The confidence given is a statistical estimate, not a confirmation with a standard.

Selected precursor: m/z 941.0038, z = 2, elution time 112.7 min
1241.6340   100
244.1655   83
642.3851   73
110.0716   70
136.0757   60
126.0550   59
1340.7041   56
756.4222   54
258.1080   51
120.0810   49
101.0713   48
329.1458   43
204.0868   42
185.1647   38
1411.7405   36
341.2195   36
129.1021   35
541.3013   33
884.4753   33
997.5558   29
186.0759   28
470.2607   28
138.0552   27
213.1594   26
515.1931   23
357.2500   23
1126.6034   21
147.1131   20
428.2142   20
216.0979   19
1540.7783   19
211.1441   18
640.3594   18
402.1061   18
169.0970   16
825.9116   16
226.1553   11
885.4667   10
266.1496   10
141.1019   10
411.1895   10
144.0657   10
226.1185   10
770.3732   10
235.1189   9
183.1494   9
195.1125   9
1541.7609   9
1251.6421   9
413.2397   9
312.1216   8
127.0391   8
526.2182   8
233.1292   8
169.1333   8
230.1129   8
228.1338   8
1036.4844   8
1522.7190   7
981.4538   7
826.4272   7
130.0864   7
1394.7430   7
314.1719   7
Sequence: LVQEAVDELQNPSTLPK
Estimated probability: 0.99
Modified residues: none
Calculated mass: 1879.9891 Da
Mass error: +2.1 ppm
Matched intensity: 63%
Backbone bonds with an ion: 13 of 16
Residues whose order the peaks leave open: L1-V2, P12-T14
Peaks accounted for:
1241.6340   100 "y11"
244.1655   83 "y2"
642.3851   73 "y6"
110.0716   70 "unknown"
136.0757   60 "unknown"
126.0550   59 "unknown"
1340.7041   56 "y12"
756.4222   54 "y7"
258.1080   51 "int(QE)"
120.0810   49 "unknown"
101.0713   48 "immonium Q"
329.1458   43 "int(QEA)"
204.0868   42 "unknown"
185.1647   38 "a2"
1411.7405   36 "y13"
341.2195   36 "b3"
129.1021   35 "y1-H2O"
541.3013   33 "b5"
884.4753   33 "y8"
997.5558   29 "y9"
186.0759   28 "unknown"
470.2607   28 "b4"
138.0552   27 "unknown"
213.1594   26 "b2"
515.1931   23 "unknown"
357.2500   23 "y3"
1126.6034   21 "y10"
147.1131   20 "y1"
428.2142   20 "int(VQEA)"
216.0979   19 "unknown"
1540.7783   19 "y14"
211.1441   18 "int(LP)"
640.3594   18 "b6"
402.1061   18 "unknown"
169.0970   16 "unknown"
825.9116   16 "y15-H2O^2"
226.1553   11 "y2-H2O"
885.4667   10 "unknown"
266.1496   10 "unknown"
141.1019   10 "unknown"
411.1895   10 "unknown"
144.0657   10 "unknown"
226.1185   10 "unknown"
770.3732   10 "unknown"
235.1189   9 "unknown"
183.1494   9 "int(LP-CO)"
195.1125   9 "unknown"
1541.7609   9 "unknown"
1251.6421   9 "unknown"
413.2397   9 "unknown"
312.1216   8 "unknown"
127.0391   8 "unknown"
526.2182   8 "unknown"
233.1292   8 "unknown"
169.1333   8 "unknown"
230.1129   8 "int(QE-CO)"
228.1338   8 "int(VQ)"
1036.4844   8 "unknown"
1522.7190   7 "unknown"
981.4538   7 "unknown"
826.4272   7 "y15-NH3^2"
130.0864   7 "y1-NH3"
1394.7430   7 "unknown"
314.1719   7 "unknown"

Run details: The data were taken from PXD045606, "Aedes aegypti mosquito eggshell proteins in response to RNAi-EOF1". Species of origin: Aedes aegypti aegypti. Aedes aegypti females were injected with dsRNA against eggshell organizing factor 1 (EOF1) or a firefly luciferase control, then blood fed. Eggshells from mature follicles were isolated and their proteins compared by proteomics to find proteins changed by EOF1 knockdown. Eggshells enriched by Dounce homogenization and filtration, extracted in 6 M guanidine HCl, ethanol precipitated, run 1 cm into SDS-PAGE gel, in-gel trypsin/LysC digestion, Q Exactive Plus nanoESI LC-MS/MS. Sample details: material: eggshell from mature ovarian follicles; extract: 6 M guanidine hydrochloride extraction, gel band; time: 4 days after blood meal. Peptides were generated by digestion with trypsin. Measurements were performed with Q Exactive Plus as the instrument.